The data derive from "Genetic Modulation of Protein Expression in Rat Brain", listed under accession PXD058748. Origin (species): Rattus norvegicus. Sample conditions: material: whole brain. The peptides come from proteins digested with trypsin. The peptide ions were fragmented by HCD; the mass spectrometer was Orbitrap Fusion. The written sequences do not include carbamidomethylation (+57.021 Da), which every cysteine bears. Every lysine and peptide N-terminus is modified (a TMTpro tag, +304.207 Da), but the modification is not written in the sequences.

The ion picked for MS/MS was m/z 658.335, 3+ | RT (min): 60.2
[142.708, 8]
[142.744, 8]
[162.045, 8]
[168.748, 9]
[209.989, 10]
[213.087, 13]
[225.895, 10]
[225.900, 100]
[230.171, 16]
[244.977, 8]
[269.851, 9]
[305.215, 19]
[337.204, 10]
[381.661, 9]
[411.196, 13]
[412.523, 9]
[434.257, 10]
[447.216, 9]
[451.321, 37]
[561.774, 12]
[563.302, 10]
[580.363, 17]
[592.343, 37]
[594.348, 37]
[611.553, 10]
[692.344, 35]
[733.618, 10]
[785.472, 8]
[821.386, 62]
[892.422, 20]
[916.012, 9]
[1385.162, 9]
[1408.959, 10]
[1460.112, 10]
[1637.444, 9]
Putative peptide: EEEEAAAETEEK (secure)
Modified residues: only the fixed ones | Monoisotopic mass: 1971.9770 Da | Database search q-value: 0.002 | Protein: Protein flightless-1 homolog (Flii, Q5RKI5) | Residues: 965-976 | Organism: Rattus norvegicus
Explained peaks: 821.386 = b(4) | 451.321 = y(1) | 692.344 = b(3) | 892.422 = b(5) | 305.215 = intact tag | 580.363 = y(2) | 434.257 = b(1) | 563.302 = b(2)